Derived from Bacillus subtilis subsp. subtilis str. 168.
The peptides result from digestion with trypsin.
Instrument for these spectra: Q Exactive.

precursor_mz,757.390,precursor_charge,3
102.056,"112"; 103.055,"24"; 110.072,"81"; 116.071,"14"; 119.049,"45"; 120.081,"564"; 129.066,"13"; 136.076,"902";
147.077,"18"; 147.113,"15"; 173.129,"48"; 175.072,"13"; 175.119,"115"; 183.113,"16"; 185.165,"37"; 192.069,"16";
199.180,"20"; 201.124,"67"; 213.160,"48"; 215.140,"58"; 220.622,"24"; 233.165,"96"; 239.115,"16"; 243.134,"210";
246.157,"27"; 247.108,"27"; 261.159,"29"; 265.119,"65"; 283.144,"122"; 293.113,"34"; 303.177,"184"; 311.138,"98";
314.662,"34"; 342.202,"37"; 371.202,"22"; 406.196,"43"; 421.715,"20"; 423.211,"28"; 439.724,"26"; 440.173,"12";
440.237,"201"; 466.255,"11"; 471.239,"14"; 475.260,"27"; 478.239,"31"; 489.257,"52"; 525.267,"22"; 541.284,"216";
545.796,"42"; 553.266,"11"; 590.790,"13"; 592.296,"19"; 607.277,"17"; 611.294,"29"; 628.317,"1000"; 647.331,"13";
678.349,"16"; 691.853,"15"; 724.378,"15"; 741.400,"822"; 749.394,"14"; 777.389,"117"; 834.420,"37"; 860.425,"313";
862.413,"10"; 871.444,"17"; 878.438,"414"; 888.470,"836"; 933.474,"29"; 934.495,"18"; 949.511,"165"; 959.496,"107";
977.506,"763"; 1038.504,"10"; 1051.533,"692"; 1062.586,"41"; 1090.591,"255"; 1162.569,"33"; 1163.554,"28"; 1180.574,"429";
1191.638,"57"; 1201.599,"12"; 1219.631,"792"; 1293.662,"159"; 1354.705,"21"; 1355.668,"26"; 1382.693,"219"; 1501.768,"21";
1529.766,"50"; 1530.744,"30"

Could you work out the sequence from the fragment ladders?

The precursor is at m/z 757.390, its charge is 3+, and its neutral mass is 2269.148 Da.

Starting from water plus a proton (19.018), the y series reads from the C-terminus:
y1 175.119: +156.101 = R
y2 246.157: +71.038 = A
y3 303.177: +57.020 = G
y4 440.237: +137.060 = H
y5 541.284: +101.047 = T
y6 628.317: +87.033 = S
y7 741.400: +113.083 = L/I
y8 888.470: +147.070 = F
y9 1051.533: +163.063 = Y
y10 1180.574: +129.041 = E
y11 1293.662: +113.088 = L/I
From the last y ion to the whole peptide (MH+): 976.49 = a gap, not read here

b series, N-terminal residue first, counted from a proton (1.007):
b2 175.072: +174.065 = a mass that would fit A + C, or S + S
b4 478.239: +303.167 = a mass that would fit F + R
b? 777.389: +299.150 = a mass that would fit L/I + W
b? 878.438: +101.049 = T
b? 977.506: +99.068 = V
b? 1090.591: +113.085 = L/I
b? 1219.631: +129.040 = E
b? 1382.693: +163.062 = Y
b? 1529.766: +147.073 = F

These steps get as far as {174.065}{303.167}{299.150}TVLEYFLSTHGAR, leaving the gaps open. Each L may be isoleucine.

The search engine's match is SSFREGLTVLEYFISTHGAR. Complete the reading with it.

- SS: calculated 174.064, observed 174.065
- FR: calculated 303.170, observed 303.167
- EGL: calculated 299.148, observed 299.150
Whole peptide: calculated 2269.149 Da, measured 2269.148.

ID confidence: 0.99
Fragment ions: 102.056 Imm-E, 110.072 Imm-H, 120.081 Imm-F, 129.066 int(GA), 136.076 Imm-Y, 147.077 a2, 173.129 int(TV-28), 175.072 b2, 175.119 y1, 183.113 int(TV-18), 185.165 int(VL-28), 201.124 int(TV), 213.160 int(VL), 215.140 int(LT), 220.622 y4^2+, 233.165 int(FI-28), 239.115 int(TH), 243.134 int(LE), 246.157 y2, 261.159 int(FI), 265.119 int(EY-28), 283.144 int(YF-28), 293.113 int(EY), 303.177 y3, 311.138 int(YF), 314.662 y6^2+, 342.202 int(VLE), 371.202 y7^2+, 406.196 int(LEY), 423.211 y4-17, 439.724 b8^2+, 440.237 y4, 478.239 b4, 489.257 b9^2+, 541.284 y5, 545.796 b10^2+, 553.266 int(LEYF), 590.790 y10^2+, 611.294 y6-17, 628.317 y6, 647.331 y11^2+, 691.853 b12^2+, 724.378 y7-17, 741.400 y7, 749.394 a7, 777.389 b7, 860.425 b8-18, 871.444 y8-17, 878.438 b8, 888.470 y8, 949.511 a9, 959.496 b9-18, 977.506 b9, 1051.533 y9, 1090.591 b10, 1162.569 y10-18, 1163.554 y10-17, 1180.574 y10, 1191.638 a11, 1219.631 b11, 1293.662 y11, 1354.705 a12, 1382.693 b12, 1501.768 a13, 1529.766 b13